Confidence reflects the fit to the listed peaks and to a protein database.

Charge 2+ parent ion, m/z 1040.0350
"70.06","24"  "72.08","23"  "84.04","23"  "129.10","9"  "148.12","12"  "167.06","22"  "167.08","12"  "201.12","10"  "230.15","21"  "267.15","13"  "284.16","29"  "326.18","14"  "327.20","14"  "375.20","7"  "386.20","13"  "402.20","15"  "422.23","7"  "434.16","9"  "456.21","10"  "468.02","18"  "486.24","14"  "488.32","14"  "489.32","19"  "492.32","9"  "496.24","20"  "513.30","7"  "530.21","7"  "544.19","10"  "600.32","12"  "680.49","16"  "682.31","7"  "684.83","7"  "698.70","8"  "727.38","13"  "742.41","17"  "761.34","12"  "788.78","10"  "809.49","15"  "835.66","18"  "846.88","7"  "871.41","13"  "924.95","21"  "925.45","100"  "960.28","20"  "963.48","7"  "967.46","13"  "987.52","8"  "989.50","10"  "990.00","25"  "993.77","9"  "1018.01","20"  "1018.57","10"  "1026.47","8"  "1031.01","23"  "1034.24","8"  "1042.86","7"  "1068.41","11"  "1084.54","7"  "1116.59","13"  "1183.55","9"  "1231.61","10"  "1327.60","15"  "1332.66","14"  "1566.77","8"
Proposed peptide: TKPSVSFTDEEIQELTVR
Assignment confidence: strong
Not ruled out: none
Modified residues: none; Chemical formula: C90H147N23O33; Error: +1.1 ppm; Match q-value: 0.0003; Protein: Malate dehydrogenase (L484_015952, W9QNR6); Residues: 265-282; Order taken from the database: S4-V5, S6-F7, E10-E14, L15-R18
Peak labels:
70.06: imm(P)
72.08: imm(V)
230.15: b2
327.20: b3
488.32: y4
513.30: b5
925.45: y16^2
963.48: b9
989.50: y17^2
1116.59: y9
1231.61: y10
1332.66: y11
1566.77: y13

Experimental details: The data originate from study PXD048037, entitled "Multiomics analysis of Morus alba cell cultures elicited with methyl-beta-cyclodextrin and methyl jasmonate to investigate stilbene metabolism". Source species: Morus alba. Conditions of this sample: material: suspension culture cells; extract: total protein, phenol extraction, tryptic digest. The protein sample was treated with trypsin for digestion. Recorded with CID fragmentation (instrument: 6550 iFunnel Q-TOF LC/MS).